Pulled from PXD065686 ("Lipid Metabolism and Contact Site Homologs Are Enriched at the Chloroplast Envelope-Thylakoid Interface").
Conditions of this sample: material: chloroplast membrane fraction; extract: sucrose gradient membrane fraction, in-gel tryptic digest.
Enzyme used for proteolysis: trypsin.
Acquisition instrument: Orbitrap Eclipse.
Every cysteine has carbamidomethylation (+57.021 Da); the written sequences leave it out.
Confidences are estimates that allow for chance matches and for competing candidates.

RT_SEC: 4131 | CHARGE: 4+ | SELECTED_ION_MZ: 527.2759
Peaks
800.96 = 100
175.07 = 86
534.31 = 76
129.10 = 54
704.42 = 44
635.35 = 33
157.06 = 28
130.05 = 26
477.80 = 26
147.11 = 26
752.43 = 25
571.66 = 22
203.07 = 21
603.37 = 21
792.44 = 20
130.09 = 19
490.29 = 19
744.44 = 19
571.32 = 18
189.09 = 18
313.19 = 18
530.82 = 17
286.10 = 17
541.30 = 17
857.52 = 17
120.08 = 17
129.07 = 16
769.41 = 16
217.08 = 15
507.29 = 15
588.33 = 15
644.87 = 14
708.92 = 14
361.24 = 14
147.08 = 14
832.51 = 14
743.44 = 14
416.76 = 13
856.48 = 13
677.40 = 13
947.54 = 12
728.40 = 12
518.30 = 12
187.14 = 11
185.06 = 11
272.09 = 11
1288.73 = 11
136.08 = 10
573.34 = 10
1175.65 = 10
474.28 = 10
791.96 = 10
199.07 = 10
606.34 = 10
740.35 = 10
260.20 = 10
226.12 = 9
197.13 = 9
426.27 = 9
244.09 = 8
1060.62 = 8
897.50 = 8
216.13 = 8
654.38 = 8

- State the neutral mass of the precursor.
  2105.074 Da, obtained as 4 × (m/z − 1.00728).

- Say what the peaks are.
  * 129.10 = y_1-H2O
* 130.09 = y_1-NH3
* 147.11 = y_1
* 175.07 = a_2
* 185.06 = b_2-H2O
* 189.09 = SE-CO internal
* 199.07 = SE-H2O internal
* 203.07 = b_2
* 216.13 = SK internal
* 217.08 = SE internal
* 260.20 = y_2
* 272.09 = b_3-H2O
* 313.19 = PSK internal
* 361.24 = y_3
* 416.76 = y_7^2
* 426.27 = PSKL internal
* 474.28 = y_8^2
* 490.29 = y_4
* 530.82 = y_9^2
* 534.31 = y_14^3
* 541.30 = PSKLD internal
* 588.33 = y_10^2
* 603.37 = y_5
* 606.34 = y_16^3
* 635.35 = y_17^3
* 644.87 = y_11^2
* 654.38 = PSKLDL internal
* 704.42 = y_6
* 708.92 = y_12^2
* 743.44 = y_13-H2O^2
* 752.43 = y_13^2
* 791.96 = y_14-H2O^2
* 800.96 = y_14^2
* 832.51 = y_7
* 856.48 = y_15-H2O^2
* 947.54 = y_8
* 1060.62 = y_9
* 1175.65 = y_10
* 1288.73 = y_11

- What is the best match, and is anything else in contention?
  DSSSEPSKLDLDKTIETLK (0.99)

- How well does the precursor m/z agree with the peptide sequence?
  The computed m/z is 527.2758; the error is therefore +0.3 ppm.

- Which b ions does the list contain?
  b2.